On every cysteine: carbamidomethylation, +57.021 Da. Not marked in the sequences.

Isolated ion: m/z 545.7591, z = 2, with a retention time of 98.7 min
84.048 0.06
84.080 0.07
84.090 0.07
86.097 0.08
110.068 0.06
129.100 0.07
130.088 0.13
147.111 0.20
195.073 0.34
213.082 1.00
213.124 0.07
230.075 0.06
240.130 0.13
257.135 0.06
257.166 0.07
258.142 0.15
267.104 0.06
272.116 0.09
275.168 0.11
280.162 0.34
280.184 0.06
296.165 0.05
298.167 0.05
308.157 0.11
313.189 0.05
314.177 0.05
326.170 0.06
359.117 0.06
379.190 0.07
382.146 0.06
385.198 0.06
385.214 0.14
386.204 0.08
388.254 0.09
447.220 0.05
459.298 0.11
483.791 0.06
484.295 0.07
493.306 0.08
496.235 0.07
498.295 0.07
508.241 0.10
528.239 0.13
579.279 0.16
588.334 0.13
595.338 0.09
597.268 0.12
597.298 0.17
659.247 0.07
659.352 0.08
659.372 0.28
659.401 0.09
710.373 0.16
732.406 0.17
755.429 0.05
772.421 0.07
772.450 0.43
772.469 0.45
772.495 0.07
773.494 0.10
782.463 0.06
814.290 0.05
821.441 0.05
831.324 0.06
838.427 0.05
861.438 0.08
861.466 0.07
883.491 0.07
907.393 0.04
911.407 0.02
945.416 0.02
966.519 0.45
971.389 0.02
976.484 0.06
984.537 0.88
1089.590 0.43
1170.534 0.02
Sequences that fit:
1) NDEHYTALK (90%)
Molecular formula: C47H71N13O17
Calculated mass: 1089.5091 Da
Precursor error: -5.0 ppm
Explained intensity: 13%
Backbone bonds with an ion: 7 of 8
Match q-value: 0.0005
Fragment ions:
K-NH3 immonium: 84.080
L/I immonium: 86.097
H immonium: 110.068
y1-H2O: 129.100
y1-NH3: 130.088
y1: 147.111
b2: 230.075
b3: 359.117
y5: 595.338
b5: 659.247
y6: 732.406
b7-NH3: 814.290
b7: 831.324
y7: 861.438
y8: 976.484

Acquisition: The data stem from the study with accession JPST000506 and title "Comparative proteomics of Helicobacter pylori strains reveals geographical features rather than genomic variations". Recorded for this sample: organism: Helicobacter pylori. The peptides result from digestion with trypsin.